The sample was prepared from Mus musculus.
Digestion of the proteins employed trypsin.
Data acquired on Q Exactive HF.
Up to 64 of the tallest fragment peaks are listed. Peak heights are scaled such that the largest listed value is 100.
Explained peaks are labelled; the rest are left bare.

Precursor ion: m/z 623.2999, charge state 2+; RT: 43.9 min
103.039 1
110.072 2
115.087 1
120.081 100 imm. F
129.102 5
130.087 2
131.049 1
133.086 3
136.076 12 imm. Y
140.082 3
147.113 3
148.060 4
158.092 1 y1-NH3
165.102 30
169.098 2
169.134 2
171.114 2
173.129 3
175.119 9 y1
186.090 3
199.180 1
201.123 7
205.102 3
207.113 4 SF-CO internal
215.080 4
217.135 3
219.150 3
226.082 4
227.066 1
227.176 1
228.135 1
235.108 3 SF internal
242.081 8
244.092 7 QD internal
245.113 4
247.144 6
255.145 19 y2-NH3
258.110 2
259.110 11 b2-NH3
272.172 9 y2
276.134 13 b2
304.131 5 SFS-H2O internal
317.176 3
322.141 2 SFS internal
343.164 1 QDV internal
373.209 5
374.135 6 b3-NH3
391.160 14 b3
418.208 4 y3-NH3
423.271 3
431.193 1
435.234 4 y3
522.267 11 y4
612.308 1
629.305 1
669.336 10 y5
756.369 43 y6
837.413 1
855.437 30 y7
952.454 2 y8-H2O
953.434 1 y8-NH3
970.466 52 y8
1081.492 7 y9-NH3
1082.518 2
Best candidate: FQDVSFSYPR
Reliability: 99%
Molecular formula: C58H80N14O17; Theoretical neutral mass: 1244.5826 Da; Precursor error: +2.1 ppm; Protein's organism: Mus musculus; Specificity: one end was not made by the enzyme; Residues whose order the peaks leave open: F1-Q2